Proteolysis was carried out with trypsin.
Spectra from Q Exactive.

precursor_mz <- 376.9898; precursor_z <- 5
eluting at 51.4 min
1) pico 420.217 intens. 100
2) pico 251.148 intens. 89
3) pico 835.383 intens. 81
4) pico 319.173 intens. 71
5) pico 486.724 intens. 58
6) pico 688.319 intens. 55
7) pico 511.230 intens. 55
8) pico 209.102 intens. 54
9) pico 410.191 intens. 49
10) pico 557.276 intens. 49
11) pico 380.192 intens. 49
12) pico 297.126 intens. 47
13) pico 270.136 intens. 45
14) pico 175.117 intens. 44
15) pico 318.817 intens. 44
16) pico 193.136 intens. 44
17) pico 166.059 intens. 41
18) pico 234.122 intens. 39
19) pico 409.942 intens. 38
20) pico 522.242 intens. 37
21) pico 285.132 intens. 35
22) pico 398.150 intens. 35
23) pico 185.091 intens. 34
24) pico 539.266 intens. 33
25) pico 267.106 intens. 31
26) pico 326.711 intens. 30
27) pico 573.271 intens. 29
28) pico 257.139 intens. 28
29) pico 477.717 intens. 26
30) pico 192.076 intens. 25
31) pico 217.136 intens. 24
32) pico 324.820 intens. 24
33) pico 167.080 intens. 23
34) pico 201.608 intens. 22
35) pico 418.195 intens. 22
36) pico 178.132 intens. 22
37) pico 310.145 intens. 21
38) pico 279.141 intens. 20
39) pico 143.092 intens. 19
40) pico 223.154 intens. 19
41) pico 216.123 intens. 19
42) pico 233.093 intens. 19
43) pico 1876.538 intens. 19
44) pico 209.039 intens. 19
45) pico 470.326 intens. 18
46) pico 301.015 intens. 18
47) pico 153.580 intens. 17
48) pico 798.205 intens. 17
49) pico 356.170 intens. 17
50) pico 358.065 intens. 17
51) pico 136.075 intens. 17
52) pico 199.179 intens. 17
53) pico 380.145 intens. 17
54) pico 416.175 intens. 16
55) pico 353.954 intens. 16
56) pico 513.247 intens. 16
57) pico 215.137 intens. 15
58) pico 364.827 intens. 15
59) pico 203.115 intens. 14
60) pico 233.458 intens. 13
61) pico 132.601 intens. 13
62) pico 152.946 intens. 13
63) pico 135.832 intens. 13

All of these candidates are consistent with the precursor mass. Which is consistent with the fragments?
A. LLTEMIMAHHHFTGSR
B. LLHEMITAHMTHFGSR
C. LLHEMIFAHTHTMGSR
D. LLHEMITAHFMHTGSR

D. Matched fragment ions of the b and y series: 3 for A, 7 for B, 3 for C and 11 for D.

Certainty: 0.95
Marked peaks:
175.117: y1
319.173: y3
420.217: y4
557.276: y5
279.141: y5^2+
688.319: y6
835.383: y7
418.195: y7^2+
486.724: y8^2+
324.820: y8^3+
522.242: y9^2+
201.608: y4-H2O^2+
539.266: y5-H2O
270.136: y5-H2O^2+
477.717: y8-H2O^2+
199.179: a2
356.170: internal AHF
380.192: internal LHE
398.150: internal HEM
416.175: internal HFM
511.230: internal LHEM